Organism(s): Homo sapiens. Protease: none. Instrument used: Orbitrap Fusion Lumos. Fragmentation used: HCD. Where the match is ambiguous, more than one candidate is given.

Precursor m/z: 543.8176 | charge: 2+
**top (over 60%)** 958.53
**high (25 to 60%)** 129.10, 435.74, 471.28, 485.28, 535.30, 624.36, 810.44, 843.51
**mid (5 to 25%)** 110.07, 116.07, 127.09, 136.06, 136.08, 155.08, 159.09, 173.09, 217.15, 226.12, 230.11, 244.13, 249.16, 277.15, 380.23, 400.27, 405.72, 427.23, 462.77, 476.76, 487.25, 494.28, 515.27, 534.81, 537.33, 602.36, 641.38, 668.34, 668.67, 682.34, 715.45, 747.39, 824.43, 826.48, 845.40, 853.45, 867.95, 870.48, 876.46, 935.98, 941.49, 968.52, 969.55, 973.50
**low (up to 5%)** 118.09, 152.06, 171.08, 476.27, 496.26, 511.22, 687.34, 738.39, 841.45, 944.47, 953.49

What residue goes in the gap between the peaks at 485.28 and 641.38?
Gap 156.10: arginine (R), residue mass 156.10.

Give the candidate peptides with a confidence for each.
KDQLRTQVV, 0.99

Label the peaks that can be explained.
y1 +V at 118.09, y2 +V at 217.15, y5 +RTQ at 602.36, y6 +L at 715.45, y7 +Q at 843.51, y8 +D at 958.53, b2 +KD at 244.13, b4 +QL at 485.28, b5 +R at 641.38, b7 +TQ at 870.48, b7^2+ at 435.74, b8 +V at 969.55, y7-NH3 at 826.48, b2-H2O at 226.12, b7-NH3 at 853.45, b7-NH3^2+ at 427.23, b8-H2O^2+ at 476.27, b8-NH3^2+ at 476.76, prec-H2O^2+ at 534.81, prec-NH3^2+ at 535.30, int TQ at 230.11

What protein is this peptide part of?
Optineurin (OPTN, Q96CV9), residues 140 to 148.

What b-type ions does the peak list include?
b2, b4, b5, b7 and b8.